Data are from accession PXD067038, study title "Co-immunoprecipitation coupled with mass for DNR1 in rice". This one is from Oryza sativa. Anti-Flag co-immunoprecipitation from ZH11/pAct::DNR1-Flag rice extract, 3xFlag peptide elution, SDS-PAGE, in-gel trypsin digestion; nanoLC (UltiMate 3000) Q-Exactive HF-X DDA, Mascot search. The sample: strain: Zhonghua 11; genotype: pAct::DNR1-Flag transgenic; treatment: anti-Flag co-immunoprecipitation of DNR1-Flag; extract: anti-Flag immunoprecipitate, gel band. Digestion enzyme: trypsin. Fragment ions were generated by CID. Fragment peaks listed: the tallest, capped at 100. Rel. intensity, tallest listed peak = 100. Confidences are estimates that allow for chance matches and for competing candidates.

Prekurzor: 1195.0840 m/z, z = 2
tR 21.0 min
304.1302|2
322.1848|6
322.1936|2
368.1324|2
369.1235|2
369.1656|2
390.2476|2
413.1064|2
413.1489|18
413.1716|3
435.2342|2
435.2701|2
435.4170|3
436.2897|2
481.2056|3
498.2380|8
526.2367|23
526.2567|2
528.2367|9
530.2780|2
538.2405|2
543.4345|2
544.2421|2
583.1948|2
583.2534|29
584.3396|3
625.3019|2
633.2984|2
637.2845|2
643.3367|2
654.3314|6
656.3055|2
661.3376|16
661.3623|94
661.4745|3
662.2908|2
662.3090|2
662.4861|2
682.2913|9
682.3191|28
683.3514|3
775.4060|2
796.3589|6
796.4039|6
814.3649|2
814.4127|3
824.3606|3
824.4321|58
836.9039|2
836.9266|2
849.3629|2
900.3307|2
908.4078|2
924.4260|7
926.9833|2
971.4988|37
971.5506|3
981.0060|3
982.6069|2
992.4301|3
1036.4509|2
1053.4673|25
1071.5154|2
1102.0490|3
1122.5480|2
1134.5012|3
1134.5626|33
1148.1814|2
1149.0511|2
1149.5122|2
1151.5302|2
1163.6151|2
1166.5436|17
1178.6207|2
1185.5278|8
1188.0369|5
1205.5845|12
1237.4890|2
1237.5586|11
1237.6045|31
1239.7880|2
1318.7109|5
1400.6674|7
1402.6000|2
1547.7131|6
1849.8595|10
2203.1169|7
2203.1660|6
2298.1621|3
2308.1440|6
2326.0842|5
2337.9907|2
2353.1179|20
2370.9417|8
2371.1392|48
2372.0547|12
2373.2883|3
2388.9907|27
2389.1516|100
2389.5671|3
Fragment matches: {"2389.1516": "prec", "661.3623": "y5", "824.4321": "y6", "971.4988": "y7", "1134.5626": "y8", "1237.6045": "b11-H2O", "583.2534": "b5-H2O", "682.3191": "b6-H2O", "1053.4673": "b9-H2O", "526.2367": "b4-H2O", "413.1489": "b3-H2O", "1166.5436": "b10-H2O", "1205.5845": "y9", "924.4260": "b8-H2O", "1400.6674": "b12-H2O", "2203.1169": "y18", "1547.7131": "b13-H2O", "322.1848": "y2", "796.3589": "b7-H2O", "1102.0490": "y18++", "435.2701": "y3", "814.3649": "b7", "544.2421": "b4", "836.9039": "y13-NH3++"}
Hits:
1. E[+57.0215]PM[+15.9949]IGVNQELAYFYPELFR - 0.65
2. [+57.0215]-EPM[+15.9949]IGVNQELAYFYPELFR - 0.25
Same sequence; the site is what is uncertain.
Source protein: Alpha-S1-casein (CSN1S1, P02662)
Residues: 148-166
Taxon: Bos taurus